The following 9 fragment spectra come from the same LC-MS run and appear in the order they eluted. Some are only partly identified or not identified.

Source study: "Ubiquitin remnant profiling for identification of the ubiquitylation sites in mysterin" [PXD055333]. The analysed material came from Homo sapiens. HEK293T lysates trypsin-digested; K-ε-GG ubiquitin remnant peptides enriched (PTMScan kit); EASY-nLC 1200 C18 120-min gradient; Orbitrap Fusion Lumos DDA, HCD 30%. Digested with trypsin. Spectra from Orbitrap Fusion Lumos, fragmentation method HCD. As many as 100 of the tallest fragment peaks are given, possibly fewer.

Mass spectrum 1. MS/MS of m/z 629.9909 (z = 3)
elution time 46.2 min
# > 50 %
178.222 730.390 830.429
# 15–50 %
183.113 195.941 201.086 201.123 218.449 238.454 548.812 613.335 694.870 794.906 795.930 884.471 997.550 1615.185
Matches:
#1 EVAEAYEVLSDK(+114.04)HKR - 0.60
#2 EVAEAYEVLSDKHK(+114.04)R - 0.40
Positional isomers that this scan does not fully resolve.
Precursor neutral mass: 1886.951 Da
Matched peaks for the first candidate:
884.471,y6
997.550,y7
548.812,y8(2+)
613.335,y9(2+)
694.870,y10(2+)
730.390,y11(2+)
794.906,y12(2+)
830.429,y13(2+)
201.123,a2
201.086,int. AE

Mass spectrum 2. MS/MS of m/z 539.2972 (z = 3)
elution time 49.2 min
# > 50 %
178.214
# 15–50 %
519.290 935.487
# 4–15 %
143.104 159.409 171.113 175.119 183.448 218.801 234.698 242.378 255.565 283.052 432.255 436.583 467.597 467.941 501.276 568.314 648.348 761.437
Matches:
#1 TPQAVALSSK(+114.04)SGLSR - 0.90
Mods: a diglycine remnant of ubiquitin on K10
Monoisotopic mass: 1614.8689 Da
Precursor neutral mass: 1614.870 Da
Matched peaks:
175.119,y1
432.255,y4
519.290,y5
761.437,y6
935.487,y8
568.314,b6
501.276,y5-H2O
171.113,a2

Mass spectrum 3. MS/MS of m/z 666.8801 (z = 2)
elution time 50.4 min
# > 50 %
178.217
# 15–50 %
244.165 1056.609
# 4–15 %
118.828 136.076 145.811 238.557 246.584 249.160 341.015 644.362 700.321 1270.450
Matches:
#1 LYGK(+114.04)IITADPK - 0.90
Mods: a diglycine remnant of ubiquitin on K4
Monoisotopic mass: 1331.7449 Da
Precursor neutral mass: 1331.746 Da
Matched peaks:
244.165,y2
644.362,y6
1056.609,y9
249.160,a2
136.076,imm(Y)

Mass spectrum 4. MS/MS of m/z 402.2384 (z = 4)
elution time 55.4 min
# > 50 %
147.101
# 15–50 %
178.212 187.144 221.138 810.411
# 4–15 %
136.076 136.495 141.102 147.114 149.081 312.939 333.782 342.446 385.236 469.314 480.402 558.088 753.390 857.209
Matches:
#1 KNILLTIGSYK(+114.04)NK - 0.85
#2 KNILLTIGSYKNK(+114.04) - 0.05
Positional isomers that this scan does not fully resolve.
Mods: a diglycine remnant of ubiquitin on K11
Monoisotopic mass: 1604.9250 Da
Precursor neutral mass: 1604.924 Da
Matched peaks for the first candidate:
147.114,y1
753.390,y5
810.411,y6
469.314,b4
136.076,imm(Y)

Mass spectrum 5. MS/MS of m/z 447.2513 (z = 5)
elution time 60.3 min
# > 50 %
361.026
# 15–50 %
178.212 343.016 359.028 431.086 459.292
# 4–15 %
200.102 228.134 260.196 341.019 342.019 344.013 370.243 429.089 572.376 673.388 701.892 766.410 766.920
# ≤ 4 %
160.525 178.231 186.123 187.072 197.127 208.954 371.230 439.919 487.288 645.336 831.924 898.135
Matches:
#1 VQQMHRPK(+114.04)LIGEELAQLK - 0.90
Mods: a diglycine remnant of ubiquitin on K8
Monoisotopic mass: 2231.2209 Da
Precursor neutral mass: 2231.220 Da
Matched peaks:
260.196,y2
459.292,y4
572.376,y5
228.134,b2
673.388,b10(2+)
701.892,b11(2+)
766.410,b12(2+)
370.243,y3-H2O
371.230,y3-NH3

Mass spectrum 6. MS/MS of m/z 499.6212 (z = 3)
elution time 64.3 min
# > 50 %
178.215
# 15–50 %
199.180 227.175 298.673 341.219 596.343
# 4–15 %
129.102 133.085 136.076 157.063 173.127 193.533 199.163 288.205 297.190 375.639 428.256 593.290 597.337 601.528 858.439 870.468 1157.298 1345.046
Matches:
#1 LLLGK(+114.04)DFPASPPK - 0.90
Mods: a diglycine remnant of ubiquitin on K5
Monoisotopic mass: 1495.8399 Da
Precursor neutral mass: 1495.842 Da
Matched peaks:
341.219,y3
428.256,y4
596.343,y6
298.673,y6(2+)
858.439,y8
227.175,b2
129.102,y1-H2O
199.180,a2

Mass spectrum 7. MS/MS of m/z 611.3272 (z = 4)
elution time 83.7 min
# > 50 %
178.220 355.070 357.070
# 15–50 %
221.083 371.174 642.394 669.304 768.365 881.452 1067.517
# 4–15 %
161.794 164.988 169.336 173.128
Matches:
#1 KLTWLYQLSK(+114.04)GELVTNC(+57.02)FK - 0.85
#2 K(+114.04)LTWLYQLSKGELVTNC(+57.02)FK - 0.05
Positional isomers that this scan does not fully resolve.
Mods: a diglycine remnant of ubiquitin on K10 and carbamidomethylation on C17
Monoisotopic mass: 2441.2777 Da
Precursor neutral mass: 2441.280 Da
Matched peaks for the first candidate:
669.304,y5
768.365,y6
881.452,y7
1067.517,y9
642.394,b5

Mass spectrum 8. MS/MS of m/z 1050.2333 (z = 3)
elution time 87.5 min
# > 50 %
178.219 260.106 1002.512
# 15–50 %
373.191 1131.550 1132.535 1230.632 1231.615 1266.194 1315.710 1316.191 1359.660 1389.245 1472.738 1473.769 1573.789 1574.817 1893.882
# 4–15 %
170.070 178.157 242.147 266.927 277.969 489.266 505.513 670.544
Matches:
#1 MQIFVKTLTGK(+114.04)TITLEVEPSDTIENVK - 0.45
#2 MQIFVK(+114.04)TLTGKTITLEVEPSDTIENVK - 0.40
Positional isomers that this scan does not fully resolve.
Precursor neutral mass: 3147.678 Da
Matched peaks for the first candidate:
489.266,y4
1002.512,y9
1131.550,y10
1230.632,y11
1359.660,y12
1472.738,y13
1573.789,y14
260.106,b2
373.191,b3
242.147,int. QI

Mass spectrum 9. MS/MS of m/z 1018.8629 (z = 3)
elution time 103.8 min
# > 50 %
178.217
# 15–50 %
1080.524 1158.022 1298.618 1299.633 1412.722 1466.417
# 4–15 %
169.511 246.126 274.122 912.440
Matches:
#1 C(+57.02)LTLGSLGHK(+114.04)VYSLLFADQLSYEVAR - 0.60
Precursor neutral mass: 3053.567 Da
Matched peaks:
1080.524,y9
1298.618,y11
274.122,b2
246.126,a2